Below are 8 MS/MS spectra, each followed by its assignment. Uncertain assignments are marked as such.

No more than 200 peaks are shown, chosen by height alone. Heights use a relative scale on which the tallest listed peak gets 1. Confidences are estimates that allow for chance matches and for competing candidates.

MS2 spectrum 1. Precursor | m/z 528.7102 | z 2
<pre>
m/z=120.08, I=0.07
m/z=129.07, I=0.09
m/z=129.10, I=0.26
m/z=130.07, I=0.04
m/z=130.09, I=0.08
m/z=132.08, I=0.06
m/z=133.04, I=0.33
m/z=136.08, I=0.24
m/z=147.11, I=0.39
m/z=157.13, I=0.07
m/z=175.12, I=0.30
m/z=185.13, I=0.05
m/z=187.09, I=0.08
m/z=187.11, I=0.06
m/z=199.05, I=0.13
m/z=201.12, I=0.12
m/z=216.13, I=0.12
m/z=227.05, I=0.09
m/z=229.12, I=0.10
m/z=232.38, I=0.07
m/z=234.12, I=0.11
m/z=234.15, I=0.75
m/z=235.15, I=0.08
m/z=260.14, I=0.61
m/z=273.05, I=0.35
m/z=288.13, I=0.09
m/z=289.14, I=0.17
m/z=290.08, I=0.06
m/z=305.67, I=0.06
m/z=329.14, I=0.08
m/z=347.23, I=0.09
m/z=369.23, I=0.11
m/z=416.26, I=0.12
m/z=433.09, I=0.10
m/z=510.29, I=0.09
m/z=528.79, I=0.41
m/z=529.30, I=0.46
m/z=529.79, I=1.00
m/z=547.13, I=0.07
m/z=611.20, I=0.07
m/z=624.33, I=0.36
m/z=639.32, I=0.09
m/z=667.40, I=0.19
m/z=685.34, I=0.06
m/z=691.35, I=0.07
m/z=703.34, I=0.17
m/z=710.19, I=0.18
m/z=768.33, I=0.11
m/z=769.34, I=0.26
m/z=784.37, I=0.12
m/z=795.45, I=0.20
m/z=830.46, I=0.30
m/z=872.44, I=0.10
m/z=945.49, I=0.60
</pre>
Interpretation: C[+39.9949]EC[+57.0215]NYLSK (0.75)
Peak labels: 147.11 y1, 234.15 y2, 347.23 y3, 510.29 y4, 624.33 y5, 784.37 y6, 273.05 b2, 433.09 b3, 547.13 b4, 710.19 b5, 129.10 y1-H2O, 130.09 y1-NH3, 216.13 y2-H2O, 133.04 immonium C(cam), 136.08 immonium Y, 235.15 y2 iso1

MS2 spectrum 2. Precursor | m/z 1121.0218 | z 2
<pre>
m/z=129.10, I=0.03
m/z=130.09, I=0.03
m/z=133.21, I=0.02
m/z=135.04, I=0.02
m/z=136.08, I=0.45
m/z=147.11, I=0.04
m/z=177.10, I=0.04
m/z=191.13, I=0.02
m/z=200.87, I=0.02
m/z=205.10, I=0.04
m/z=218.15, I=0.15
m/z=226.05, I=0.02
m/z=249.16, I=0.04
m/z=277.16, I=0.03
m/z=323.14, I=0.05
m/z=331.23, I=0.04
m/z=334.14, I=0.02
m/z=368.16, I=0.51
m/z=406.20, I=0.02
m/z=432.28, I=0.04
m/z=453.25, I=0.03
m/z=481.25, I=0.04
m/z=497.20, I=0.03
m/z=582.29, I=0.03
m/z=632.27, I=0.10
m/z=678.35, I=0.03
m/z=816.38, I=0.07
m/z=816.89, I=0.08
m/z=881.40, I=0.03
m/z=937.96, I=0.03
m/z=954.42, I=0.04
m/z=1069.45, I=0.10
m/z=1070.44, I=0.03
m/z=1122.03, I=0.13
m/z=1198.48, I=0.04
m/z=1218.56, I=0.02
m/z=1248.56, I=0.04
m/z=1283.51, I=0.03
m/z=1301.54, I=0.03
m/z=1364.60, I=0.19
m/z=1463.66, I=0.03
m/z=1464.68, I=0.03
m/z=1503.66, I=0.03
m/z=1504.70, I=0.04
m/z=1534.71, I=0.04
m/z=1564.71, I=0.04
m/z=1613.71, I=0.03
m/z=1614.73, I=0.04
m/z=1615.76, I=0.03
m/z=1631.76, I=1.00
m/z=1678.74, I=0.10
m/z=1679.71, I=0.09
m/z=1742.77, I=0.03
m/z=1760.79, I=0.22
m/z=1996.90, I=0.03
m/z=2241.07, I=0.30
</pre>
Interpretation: GFYIEPAVFSDVTDDMTIAK, carrying a sodium ion in place of a proton (+21.982 Da) at an undetermined site (0.90)
Peak labels: 147.11 y1, 218.15 y2, 331.23 y3, 432.28 y4, 678.35 y6, 1364.60 y12, 1463.66 y13, 1534.71 y14, 1631.76 y15, 816.38 y15²⁺, 1760.79 y16, 205.10 b2, 368.16 b3, 481.25 b4, 1248.56 b11, 1678.74 b15, 129.10 y1-H2O, 130.09 y1-NH3, 1614.73 y15-NH3, 1742.77 y16-H2O, 177.10 a2, 453.25 a4, 249.16 int YI-CO, 277.16 int YI, 406.20 int YIE, 136.08 immonium Y, 816.89 y15²⁺ iso1

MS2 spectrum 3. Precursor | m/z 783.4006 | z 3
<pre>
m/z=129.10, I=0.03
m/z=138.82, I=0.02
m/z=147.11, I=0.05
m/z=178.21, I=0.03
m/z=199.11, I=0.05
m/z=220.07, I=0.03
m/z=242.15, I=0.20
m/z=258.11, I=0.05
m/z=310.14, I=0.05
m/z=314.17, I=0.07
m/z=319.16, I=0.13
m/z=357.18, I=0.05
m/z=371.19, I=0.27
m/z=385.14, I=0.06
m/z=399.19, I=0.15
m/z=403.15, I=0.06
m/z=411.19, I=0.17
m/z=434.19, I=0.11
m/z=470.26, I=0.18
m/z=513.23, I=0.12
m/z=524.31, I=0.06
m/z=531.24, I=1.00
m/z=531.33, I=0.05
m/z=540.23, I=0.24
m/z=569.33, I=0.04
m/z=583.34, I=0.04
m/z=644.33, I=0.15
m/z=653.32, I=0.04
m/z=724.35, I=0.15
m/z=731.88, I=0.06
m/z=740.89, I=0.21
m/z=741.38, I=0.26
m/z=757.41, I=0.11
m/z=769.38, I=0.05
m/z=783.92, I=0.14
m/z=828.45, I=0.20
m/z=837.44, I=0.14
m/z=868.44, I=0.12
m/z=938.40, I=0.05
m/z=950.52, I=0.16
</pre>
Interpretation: IQEVPTEAPPTDEIAIIPN[+0.9840]GDK (0.99)
Mods: deamidation on N19
Precursor error: +0.2 ppm
Peak labels: 147.11 y1, 319.16 y3, 434.19 y4, 531.24 y5, 644.33 y6, 757.41 y7, 828.45 y8, 740.89 y14²⁺, 242.15 b2, 371.19 b3, 470.26 b4, 868.44 b8, 129.10 y1-H2O, 513.23 y5-H2O, 731.88 y14-H2O²⁺, 199.11 int PT, 258.11 int QE, 314.17 int EIA, 357.18 int QEV, 385.14 int PN[+0.9840]GD, 399.19 int PTEA, 411.19 int PPTD, 540.23 int PPTDE, 653.32 int PPTDEI

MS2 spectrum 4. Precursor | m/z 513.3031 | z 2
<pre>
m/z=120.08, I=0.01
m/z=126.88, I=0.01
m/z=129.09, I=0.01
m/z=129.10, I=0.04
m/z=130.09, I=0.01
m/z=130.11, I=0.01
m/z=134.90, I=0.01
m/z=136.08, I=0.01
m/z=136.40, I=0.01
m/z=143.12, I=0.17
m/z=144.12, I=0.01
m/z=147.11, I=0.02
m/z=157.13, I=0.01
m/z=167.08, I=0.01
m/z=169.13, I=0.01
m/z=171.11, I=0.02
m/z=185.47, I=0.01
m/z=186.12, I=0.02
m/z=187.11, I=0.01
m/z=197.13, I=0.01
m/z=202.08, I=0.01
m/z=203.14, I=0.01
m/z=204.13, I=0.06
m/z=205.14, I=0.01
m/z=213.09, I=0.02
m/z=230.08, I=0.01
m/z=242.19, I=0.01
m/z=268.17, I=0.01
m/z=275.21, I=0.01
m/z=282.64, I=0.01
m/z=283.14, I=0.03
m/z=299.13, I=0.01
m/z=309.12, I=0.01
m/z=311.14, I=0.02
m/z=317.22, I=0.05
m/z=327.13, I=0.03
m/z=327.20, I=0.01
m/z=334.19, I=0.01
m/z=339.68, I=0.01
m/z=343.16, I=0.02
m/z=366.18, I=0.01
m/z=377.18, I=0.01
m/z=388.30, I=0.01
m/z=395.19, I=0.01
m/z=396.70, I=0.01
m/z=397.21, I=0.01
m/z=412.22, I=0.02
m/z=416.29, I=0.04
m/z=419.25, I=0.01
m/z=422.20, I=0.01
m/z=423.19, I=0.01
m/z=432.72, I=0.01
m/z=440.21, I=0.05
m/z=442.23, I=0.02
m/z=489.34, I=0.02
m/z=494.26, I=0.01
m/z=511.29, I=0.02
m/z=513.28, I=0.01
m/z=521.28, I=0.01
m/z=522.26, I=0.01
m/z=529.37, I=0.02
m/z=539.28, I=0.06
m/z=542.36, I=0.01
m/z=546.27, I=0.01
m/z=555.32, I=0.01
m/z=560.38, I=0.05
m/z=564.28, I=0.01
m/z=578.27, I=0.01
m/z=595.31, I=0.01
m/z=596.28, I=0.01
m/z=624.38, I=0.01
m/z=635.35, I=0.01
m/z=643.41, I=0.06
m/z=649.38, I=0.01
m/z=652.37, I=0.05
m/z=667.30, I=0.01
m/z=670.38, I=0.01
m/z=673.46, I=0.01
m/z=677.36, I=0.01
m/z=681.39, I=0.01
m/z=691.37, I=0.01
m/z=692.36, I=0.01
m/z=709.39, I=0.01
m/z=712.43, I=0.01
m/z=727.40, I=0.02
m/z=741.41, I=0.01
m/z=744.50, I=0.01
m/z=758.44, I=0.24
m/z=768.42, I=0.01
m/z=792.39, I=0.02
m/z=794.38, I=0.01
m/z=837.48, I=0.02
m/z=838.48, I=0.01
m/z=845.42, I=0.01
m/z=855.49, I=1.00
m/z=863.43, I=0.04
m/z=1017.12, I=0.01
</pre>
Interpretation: GIPN[+0.9840]NIVLGK (0.98)
Mods: deamidation on N4
Precursor error: -0.0 ppm
Peak labels: 147.11 y1, 204.13 y2, 317.22 y3, 416.29 y4, 529.37 y5, 643.41 y6, 758.44 y7, 855.49 y8, 171.11 b2, 268.17 b3, 709.39 b7, 129.10 y1-H2O, 130.09 y1-NH3, 186.12 y2-H2O, 187.11 y2-NH3, 741.41 y7-NH3, 692.36 b7-NH3, 143.12 a2, 681.39 a7, 202.08 int N[+0.9840]N-CO, 213.09 int PN[+0.9840], 230.08 int N[+0.9840]N, 327.13 int PN[+0.9840]N, 327.20 int NIV, 343.16 int N[+0.9840]NI, 440.21 int IPN[+0.9840]N, 442.23 int N[+0.9840]NIV, 539.28 int PN[+0.9840]NIV, 652.37 int PN[+0.9840]NIVL, 130.11 y1-H2O iso1, 144.12 a2 iso1, 205.14 y2 iso1

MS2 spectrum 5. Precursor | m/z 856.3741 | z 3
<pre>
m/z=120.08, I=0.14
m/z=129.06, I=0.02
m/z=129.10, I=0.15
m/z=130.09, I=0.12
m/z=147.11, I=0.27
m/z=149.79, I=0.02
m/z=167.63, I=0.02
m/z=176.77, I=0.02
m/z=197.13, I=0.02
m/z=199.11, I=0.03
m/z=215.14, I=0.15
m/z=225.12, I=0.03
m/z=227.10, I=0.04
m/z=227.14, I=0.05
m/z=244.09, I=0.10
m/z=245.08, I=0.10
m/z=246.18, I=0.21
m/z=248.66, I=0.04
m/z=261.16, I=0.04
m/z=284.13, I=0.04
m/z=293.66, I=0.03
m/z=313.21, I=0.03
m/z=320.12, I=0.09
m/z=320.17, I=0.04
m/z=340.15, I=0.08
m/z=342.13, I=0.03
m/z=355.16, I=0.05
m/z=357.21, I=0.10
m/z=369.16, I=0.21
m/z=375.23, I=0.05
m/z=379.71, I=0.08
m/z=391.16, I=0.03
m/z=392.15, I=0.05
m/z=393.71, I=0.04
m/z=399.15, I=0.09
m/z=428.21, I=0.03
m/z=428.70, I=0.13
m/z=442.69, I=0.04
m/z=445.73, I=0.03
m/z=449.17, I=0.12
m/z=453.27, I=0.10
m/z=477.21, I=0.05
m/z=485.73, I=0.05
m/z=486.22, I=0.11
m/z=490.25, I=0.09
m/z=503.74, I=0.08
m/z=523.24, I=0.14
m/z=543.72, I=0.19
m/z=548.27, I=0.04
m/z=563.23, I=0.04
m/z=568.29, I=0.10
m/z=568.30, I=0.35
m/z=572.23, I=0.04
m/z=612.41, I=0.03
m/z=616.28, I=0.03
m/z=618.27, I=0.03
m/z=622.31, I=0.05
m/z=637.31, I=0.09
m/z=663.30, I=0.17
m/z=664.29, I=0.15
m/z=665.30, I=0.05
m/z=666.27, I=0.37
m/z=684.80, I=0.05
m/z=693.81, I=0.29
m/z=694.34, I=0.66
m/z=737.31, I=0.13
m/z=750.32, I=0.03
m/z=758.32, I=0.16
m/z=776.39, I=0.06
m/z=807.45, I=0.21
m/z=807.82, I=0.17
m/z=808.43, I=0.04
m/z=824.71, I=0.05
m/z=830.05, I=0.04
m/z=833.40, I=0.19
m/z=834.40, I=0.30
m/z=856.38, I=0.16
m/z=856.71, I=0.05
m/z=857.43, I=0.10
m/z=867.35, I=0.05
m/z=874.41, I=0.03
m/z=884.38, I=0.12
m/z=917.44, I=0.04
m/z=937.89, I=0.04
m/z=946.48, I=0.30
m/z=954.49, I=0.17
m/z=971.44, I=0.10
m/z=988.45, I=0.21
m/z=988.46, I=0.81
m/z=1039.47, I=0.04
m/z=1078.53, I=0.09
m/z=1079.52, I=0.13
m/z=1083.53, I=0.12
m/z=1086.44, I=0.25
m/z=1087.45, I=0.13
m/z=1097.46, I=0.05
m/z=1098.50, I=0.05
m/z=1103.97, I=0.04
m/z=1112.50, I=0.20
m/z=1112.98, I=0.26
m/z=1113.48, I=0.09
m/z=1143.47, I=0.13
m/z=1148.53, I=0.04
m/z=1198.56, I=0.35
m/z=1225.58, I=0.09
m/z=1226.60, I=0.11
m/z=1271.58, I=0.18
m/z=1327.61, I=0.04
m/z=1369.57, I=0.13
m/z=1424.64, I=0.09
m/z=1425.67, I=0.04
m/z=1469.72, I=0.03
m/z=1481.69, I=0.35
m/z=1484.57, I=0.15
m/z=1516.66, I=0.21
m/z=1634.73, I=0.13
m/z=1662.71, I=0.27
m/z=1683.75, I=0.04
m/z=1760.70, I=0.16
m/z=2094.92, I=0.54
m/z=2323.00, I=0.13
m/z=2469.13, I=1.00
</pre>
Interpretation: none found

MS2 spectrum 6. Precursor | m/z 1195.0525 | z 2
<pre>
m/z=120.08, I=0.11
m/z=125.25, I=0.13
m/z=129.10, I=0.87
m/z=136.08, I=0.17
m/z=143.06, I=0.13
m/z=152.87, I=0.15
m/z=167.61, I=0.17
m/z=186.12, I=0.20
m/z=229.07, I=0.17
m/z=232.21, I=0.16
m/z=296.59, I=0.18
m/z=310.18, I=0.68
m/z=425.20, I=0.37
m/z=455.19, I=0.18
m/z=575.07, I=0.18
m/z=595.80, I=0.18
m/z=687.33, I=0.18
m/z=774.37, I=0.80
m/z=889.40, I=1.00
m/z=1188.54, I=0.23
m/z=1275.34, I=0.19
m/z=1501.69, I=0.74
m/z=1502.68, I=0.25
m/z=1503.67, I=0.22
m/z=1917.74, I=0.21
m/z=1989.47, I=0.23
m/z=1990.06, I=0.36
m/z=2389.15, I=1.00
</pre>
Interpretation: FGKPNENTPSEWLN[+0.9840]SYVDYK (0.90)
Mods: deamidation on N14
Precursor error: -0.2 ppm
Peak labels: 310.18 y2, 425.20 y3, 687.33 y5, 774.37 y6, 889.40 y7, 1188.54 y9, 1501.69 y12, 129.10 y1-H2O, 186.12 int GK, 455.19 int PNEN, 120.08 immonium F, 136.08 immonium Y

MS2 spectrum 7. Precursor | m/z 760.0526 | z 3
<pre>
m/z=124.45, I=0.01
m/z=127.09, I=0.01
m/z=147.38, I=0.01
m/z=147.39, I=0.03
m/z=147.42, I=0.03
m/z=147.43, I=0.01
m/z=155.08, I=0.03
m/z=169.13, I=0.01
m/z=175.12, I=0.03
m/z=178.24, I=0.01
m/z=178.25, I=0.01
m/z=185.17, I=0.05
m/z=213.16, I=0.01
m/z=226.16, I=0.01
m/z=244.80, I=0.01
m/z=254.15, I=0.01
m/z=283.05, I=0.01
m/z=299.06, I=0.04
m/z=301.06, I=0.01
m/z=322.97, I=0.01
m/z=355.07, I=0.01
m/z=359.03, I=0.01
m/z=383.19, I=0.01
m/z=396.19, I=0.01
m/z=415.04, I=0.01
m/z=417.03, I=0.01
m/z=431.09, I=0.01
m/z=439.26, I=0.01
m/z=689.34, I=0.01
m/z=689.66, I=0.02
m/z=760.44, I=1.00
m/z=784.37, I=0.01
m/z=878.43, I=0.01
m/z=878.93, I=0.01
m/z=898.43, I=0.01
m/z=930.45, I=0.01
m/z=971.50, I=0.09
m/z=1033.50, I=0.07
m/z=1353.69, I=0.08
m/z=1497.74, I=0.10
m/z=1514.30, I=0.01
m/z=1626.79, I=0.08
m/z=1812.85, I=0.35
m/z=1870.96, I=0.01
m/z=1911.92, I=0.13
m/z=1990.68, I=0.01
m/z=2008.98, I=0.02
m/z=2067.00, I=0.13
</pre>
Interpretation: VIGPVGEEGSPGLDGIP[+15.9949]GQRGDR (0.35)
Peak labels: 175.12 y1, 971.50 y9, 1353.69 y13, 1497.74 y15, 1626.79 y16, 1812.85 y18, 1911.92 y19, 2008.98 y20, 1033.50 y21²⁺, 213.16 b2, 784.37 y7-NH3, 185.17 a2, 127.09 int GP-CO, 155.08 int GP, 254.15 int GPV, 383.19 int PVGE

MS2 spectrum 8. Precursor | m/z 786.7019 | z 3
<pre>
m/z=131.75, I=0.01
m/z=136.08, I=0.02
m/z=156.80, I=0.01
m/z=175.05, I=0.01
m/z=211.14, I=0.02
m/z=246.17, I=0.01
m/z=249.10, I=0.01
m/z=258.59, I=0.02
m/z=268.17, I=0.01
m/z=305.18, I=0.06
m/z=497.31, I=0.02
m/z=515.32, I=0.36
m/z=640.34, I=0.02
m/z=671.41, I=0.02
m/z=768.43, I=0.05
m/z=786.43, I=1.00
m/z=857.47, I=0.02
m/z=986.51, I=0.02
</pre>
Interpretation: WTSDGSGM[+15.9949]YEIQEADGVPIGTK isolated at M+1 (0.45); or W[+15.9949]TSDGSGMYEIQEADGVPIGTK isolated at M+1 (0.15)
The fragments leave the site open.
Peak labels, taking the likeliest candidate: 305.18 y3, 515.32 y5, 671.41 y7, 857.47 y9, 986.51 y10, 497.31 y5-H2O, 768.43 y8-H2O, 211.14 int PI, 268.17 int PIG, 136.08 immonium Y

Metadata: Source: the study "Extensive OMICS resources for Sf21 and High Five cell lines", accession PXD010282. The study covers Spodoptera frugiperda and Trichoplusia ni. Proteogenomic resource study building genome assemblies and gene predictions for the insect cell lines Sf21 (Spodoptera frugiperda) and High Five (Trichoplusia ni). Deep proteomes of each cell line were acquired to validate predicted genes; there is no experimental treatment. Digest: trypsin. Fragment m/z values are singly charged equivalents where a charge could be assigned, and as recorded otherwise.